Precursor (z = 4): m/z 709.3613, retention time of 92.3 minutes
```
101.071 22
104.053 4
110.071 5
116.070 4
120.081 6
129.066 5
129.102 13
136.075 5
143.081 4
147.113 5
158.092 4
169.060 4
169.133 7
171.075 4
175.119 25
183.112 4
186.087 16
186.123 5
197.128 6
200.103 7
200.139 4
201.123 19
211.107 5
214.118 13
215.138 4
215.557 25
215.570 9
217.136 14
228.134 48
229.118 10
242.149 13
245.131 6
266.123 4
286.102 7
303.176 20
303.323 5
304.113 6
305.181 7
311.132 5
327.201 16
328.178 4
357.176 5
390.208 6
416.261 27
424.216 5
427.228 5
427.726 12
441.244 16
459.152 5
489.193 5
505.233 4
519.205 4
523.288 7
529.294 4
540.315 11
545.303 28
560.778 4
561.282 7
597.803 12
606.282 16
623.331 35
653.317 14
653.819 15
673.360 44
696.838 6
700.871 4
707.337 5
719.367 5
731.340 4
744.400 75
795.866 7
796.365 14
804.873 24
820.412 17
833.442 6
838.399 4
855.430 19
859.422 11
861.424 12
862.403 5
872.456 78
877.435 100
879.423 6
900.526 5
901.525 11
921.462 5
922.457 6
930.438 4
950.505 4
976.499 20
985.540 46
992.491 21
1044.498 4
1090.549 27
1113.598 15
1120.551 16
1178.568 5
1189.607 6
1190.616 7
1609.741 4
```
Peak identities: 175.119 -> y1 +R | 303.176 -> y2 +Q | 416.261 -> y3 +I | 545.303 -> y4 +E | 673.360 -> y5 +Q | 744.400 -> y6 +A | 872.456 -> y7 +Q | 985.540 -> y8 +I | 1113.598 -> y9 +Q | 245.131 -> b2 +IM | 623.331 -> b5 +IHQ | 921.462 -> b9 | 992.491 -> b10 +A | 1120.551 -> b11 +Q | 560.778 -> b11^2 | 653.317 -> b13^2 +GQ | 696.838 -> b14^2 +S | 804.873 -> b16^2 +TD | 158.092 -> y1-NH3 | 328.178 -> y5-H2O^2 | 855.430 -> y7-NH3 | 427.726 -> y7-H2O^2 | 795.866 -> b16-H2O^2 | 796.365 -> b16-NH3^2 | 217.136 -> a2 | 129.066 -> int. GA | 186.087 -> int. QG | 200.103 -> int. AQ | 201.123 -> int. DI-CO | 229.118 -> int. DI | 242.149 -> int. IQ | 266.123 -> int. HQ | 286.102 -> int. STD-H2O | 304.113 -> int. STD | 357.176 -> int. DIQ | 441.244 -> int. QIQA | 101.071 -> immonium Q | 104.053 -> immonium M | 110.071 -> immonium H | 653.819 -> b13^2+i | 922.457 -> b9+i
First choice: IMIHQPSGGAQGQSTDIQIQAQEIQR
Chance of being right: 99%
Formula: C118H196N38O41S
Theoretical neutral mass: 2833.4141 Da
Share of listed intensity explained: 56%
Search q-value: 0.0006
Precursor neutral mass: 2833.416 Da

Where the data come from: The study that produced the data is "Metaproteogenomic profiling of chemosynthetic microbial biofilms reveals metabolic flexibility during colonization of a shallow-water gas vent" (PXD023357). The digest was prepared with trypsin.